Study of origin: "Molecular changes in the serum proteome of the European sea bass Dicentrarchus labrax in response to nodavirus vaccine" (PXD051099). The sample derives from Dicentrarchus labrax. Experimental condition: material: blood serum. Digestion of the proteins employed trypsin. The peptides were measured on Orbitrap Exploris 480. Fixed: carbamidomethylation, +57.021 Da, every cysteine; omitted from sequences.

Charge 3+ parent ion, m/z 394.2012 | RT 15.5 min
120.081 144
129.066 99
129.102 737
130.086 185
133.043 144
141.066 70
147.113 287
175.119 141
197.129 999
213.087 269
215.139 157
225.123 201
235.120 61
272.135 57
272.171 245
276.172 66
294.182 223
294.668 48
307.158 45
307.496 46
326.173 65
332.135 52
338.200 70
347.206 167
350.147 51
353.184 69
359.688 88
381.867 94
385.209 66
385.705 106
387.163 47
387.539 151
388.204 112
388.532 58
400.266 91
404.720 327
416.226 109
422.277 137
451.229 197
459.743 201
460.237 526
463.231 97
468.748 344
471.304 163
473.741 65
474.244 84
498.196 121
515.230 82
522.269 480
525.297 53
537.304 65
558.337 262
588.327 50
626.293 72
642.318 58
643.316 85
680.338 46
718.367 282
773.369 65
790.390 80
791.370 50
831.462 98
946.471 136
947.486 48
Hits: {"HPDICSAKPR": "99%"}
Formula: C49H81N17O15S
Theoretical neutral mass: 1179.5819 Da
Error: -0.1 ppm
Share of listed intensity explained: 26%
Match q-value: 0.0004
Species: Dicentrarchus labrax
Neutral mass: 1179.582 Da
Termini: one end was not made by the enzyme
Assignments:
133.04: imm(C(cam))
175.12: y1
235.12: b2
272.17: y2
326.17: int(PDI)
332.14: b3-H2O
350.15: b3
359.69: y6²⁺
400.27: y3
416.23: y7²⁺
463.23: b4
471.30: y4
473.74: y8²⁺
522.27: y9²⁺
558.34: y5
718.37: y6
946.47: y8